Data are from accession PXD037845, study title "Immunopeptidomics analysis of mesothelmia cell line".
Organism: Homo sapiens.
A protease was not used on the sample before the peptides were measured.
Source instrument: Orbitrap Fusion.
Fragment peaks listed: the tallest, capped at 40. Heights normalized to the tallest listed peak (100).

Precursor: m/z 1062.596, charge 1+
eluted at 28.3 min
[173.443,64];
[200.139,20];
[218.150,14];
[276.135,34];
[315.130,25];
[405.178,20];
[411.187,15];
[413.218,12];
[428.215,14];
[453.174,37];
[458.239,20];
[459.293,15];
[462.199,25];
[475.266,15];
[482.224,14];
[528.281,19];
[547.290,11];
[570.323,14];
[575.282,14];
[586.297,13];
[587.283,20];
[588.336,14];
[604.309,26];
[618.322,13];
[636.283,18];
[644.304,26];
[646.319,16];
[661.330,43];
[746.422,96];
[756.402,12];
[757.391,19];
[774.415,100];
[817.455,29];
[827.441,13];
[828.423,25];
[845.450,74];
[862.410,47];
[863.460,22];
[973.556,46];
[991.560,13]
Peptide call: KAFQEGIAKA
Chance of being right: 99%
Chemical formula: C48H79N13O14 | Theoretical neutral mass: 1061.5869 Da | Explained intensity: 67% | Backbone bonds with an ion: 6 of 9 | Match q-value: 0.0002 | Protein: Tyrosine-protein kinase BAZ1B (BAZ1B, Q9UIG0) | Location: 885-894
Peak labels:
218.15,y2
459.29,y5
588.34,y6
863.46,y8
200.14,b2
475.27,b4
604.31,b5
661.33,b6
774.42,b7
845.45,b8
570.32,y6-H2O
586.30,b5-H2O
587.28,b5-NH3
644.30,b6-NH3
756.40,b7-H2O
757.39,b7-NH3
827.44,b8-H2O
828.42,b8-NH3
746.42,a7
817.46,a8
276.14,int. FQ
315.13,int. QEG
405.18,int. FQE
428.22,int. QEGI
462.20,int. FQEG